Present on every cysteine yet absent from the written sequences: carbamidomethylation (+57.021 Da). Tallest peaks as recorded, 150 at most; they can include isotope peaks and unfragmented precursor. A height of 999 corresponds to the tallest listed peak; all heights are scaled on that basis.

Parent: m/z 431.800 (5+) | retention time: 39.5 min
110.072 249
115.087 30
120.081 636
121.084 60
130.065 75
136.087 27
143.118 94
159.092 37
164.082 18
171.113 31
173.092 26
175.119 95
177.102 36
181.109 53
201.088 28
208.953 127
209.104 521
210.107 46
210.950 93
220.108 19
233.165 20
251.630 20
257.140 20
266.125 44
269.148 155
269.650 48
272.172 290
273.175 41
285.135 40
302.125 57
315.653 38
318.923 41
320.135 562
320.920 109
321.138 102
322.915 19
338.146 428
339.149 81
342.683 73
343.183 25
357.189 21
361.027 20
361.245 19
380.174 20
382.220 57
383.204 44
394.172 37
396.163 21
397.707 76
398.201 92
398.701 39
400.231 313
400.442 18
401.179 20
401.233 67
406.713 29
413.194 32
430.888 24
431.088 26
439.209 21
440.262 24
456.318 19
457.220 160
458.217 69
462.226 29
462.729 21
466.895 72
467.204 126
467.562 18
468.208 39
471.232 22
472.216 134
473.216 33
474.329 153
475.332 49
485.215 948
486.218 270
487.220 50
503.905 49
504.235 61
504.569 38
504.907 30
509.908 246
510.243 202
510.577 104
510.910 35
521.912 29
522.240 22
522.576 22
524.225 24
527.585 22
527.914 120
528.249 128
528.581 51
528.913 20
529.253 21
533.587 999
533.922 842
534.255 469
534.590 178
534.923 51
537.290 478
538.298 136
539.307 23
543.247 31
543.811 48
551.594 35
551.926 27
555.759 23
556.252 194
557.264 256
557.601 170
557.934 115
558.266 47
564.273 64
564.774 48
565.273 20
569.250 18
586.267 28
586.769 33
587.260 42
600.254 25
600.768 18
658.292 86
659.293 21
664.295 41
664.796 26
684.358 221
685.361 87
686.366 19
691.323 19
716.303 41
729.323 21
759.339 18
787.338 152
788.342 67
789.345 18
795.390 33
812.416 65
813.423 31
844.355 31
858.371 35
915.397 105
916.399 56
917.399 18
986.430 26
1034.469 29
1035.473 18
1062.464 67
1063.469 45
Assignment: HAEFAAERDWEQFHQPR with an M+1 precursor
Assignment confidence: 0.90
Also possible: nothing close
Modified residues: none
Molecular formula: C96H132N30O28
Calculated monoisotopic mass: 2152.9827 Da
Share of listed intensity explained: 76%
Protein match: dCTP pyrophosphatase 1 (DCTPP1, Q9H773)
Taxon: Homo sapiens
Precursor neutral mass: 2153.964 Da (M+1 peak)
Order taken from the database: H1-A2, R8-D9
Labelled peaks: 175.119 is y(1) +R | 272.172 is y(2) +P | 400.231 is y(3) +Q | 537.290 is y(4) +H | 269.148 is y(4)^2 | 684.358 is y(5) +F | 342.683 is y(5)^2 | 812.416 is y(6) +Q | 406.713 is y(6)^2 | 471.232 is y(7)^2 +E | 564.273 is y(8)^2 +W | 466.895 is y(10)^3 +RD | 509.908 is y(11)^3 +E | 533.587 is y(12)^3 +A | 557.264 is y(13)^3 +A | 209.104 is b(2) +HA | 338.146 is b(3) +E | 485.215 is b(4) +F | 556.252 is b(5) +A | 382.220 is y(3)-H2O | 383.204 is y(3)-NH3 | 795.390 is y(6)-NH3 | 398.201 is y(6)-NH3^2 | 462.226 is y(7)-H2O^2 | 555.759 is y(8)-NH3^2 | 691.323 is y(10)-NH3^2 | 320.135 is b(3)-H2O | 467.204 is b(4)-H2O | 181.109 is a(2) | 457.220 is a(4) | 173.092 is int. AE-CO | 201.088 is int. AE | 257.140 is int. FH-CO | 266.125 is int. HQ | 285.135 is int. FH | 357.189 is int. AER | 401.179 is int. ERD | 413.194 is int. QFH | 458.217 is int. RDW | 472.216 is int. AERD | 510.243 is int. FHQP | 587.260 is int. ERDW | 110.072 is immonium H | 120.081 is immonium F | 159.092 is immonium W | 121.084 is immonium F isotope | 210.107 is b(2) isotope | 269.650 is y(4)^2 isotope | 273.175 is y(2) isotope | 321.138 is b(3)-H2O isotope | 339.149 is b(3) isotope | 343.183 is y(5)^2 isotope | 398.701 is y(6)-NH3^2 isotope | 401.233 is y(3) isotope | 462.729 is y(7)-H2O^2 isotope | 468.208 is b(4)-H2O isotope | 473.216 is int. AERD isotope | 486.218 is b(4) isotope | 487.220 is b(4) 2nd isotope | 533.922 is y(12)^3 isotope | 534.255 is y(12)^3 2nd isotope | 534.590 is y(12)^3 3rd isotope | 557.601 is y(13)^3 isotope | 557.934 is y(13)^3 2nd isotope | 558.266 is y(13)^3 3rd isotope | 564.774 is y(8)^2 isotope | 565.273 is y(8)^2 2nd isotope | 685.361 is y(5) isotope | 686.366 is y(5) 2nd isotope | 813.423 is y(6) isotope

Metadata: Biological source: Homo sapiens. Fragmentation method: HCD.